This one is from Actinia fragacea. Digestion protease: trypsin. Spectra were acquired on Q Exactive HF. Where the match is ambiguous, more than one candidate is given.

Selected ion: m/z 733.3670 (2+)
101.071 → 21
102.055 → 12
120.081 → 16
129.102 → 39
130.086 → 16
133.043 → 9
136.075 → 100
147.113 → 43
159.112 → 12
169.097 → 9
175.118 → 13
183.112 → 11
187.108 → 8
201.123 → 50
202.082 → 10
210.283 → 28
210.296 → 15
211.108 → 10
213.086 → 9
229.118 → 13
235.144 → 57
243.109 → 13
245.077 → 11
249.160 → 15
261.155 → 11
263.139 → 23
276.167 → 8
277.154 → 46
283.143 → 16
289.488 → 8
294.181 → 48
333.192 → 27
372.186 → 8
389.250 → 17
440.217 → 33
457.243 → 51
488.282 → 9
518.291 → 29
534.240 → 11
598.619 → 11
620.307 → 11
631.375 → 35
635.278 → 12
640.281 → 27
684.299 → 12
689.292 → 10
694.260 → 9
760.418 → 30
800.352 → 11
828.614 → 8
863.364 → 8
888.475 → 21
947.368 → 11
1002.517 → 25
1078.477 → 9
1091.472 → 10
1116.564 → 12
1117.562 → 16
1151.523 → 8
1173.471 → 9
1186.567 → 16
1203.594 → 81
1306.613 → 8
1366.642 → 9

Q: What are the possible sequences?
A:
#1 VYSNNQEIELTR 99%

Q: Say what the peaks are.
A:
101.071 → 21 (Q immonium)
102.055 → 12 (E immonium)
120.081 → 16 (?)
129.102 → 39 (?)
130.086 → 16 (?)
133.043 → 9 (?)
136.075 → 100 (Y immonium)
147.113 → 43 (?)
159.112 → 12 (?)
169.097 → 9 (?)
175.118 → 13 (y1)
183.112 → 11 (?)
187.108 → 8 (?)
201.123 → 50 (?)
202.082 → 10 (?)
210.283 → 28 (?)
210.296 → 15 (?)
211.108 → 10 (?)
213.086 → 9 (?)
229.118 → 13 (?)
235.144 → 57 (a2)
243.109 → 13 (?)
245.077 → 11 (?)
249.160 → 15 (?)
261.155 → 11 (?)
263.139 → 23 (b2)
276.167 → 8 (y2)
277.154 → 46 (?)
283.143 → 16 (?)
289.488 → 8 (?)
294.181 → 48 (?)
333.192 → 27 (?)
372.186 → 8 (?)
389.250 → 17 (y3)
440.217 → 33 (?)
457.243 → 51 (?)
488.282 → 9 (?)
518.291 → 29 (y4)
534.240 → 11 (?)
598.619 → 11 (?)
620.307 → 11 (?)
631.375 → 35 (y5)
635.278 → 12 (?)
640.281 → 27 (?)
684.299 → 12 (?)
689.292 → 10 (b6-NH3)
694.260 → 9 (?)
760.418 → 30 (y6)
800.352 → 11 (?)
828.614 → 8 (?)
863.364 → 8 (?)
888.475 → 21 (y7)
947.368 → 11 (?)
1002.517 → 25 (y8)
1078.477 → 9 (?)
1091.472 → 10 (?)
1116.564 → 12 (y9)
1117.562 → 16 (y9 isotope)
1151.523 → 8 (?)
1173.471 → 9 (?)
1186.567 → 16 (y10-NH3)
1203.594 → 81 (y10)
1306.613 → 8 (?)
1366.642 → 9 (?)

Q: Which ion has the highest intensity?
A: The peak at m/z 136.075 is Y immonium: the immonium ion of tyrosine.